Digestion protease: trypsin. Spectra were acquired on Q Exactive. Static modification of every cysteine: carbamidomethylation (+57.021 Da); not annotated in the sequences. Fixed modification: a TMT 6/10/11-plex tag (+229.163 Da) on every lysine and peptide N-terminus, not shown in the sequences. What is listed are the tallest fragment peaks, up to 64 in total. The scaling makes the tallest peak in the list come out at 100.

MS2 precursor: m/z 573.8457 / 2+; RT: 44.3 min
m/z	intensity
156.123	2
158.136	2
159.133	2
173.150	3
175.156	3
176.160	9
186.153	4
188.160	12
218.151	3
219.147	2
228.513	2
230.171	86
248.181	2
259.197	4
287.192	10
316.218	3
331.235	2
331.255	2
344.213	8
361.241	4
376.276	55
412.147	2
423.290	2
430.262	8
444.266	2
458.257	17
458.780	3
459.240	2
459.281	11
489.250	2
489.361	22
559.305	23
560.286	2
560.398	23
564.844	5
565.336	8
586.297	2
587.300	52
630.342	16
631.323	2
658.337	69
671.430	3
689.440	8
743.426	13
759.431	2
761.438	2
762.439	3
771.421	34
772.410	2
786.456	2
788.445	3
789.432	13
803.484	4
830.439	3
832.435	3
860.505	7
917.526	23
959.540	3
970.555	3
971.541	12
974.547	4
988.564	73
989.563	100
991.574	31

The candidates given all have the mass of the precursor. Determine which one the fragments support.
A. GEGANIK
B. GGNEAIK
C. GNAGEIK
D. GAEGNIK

B
Match counts for b and y ions: 6 for A, 12 for B, 6 for C and 6 for D.

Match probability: 99%
Interpreted peaks: cleaved tag 230.17, b5+ 658.34, y1+ 376.28, b4+ 587.30, b6+ 771.42, a4+ 559.31, y3+ 560.40, y2+ 489.36, b3+ 458.26, a5+ 630.34, a6+ 743.43, b1+ 287.19, prec-NH3++ 565.34, y4+ 689.44, b2+ 344.21, a3+ 430.26, y6+ 860.51, prec-H2O++ 564.84, y5+ 803.48, a1+ 259.20, y4-H2O+ 671.43, a2+ 316.22, y5-NH3+ 786.46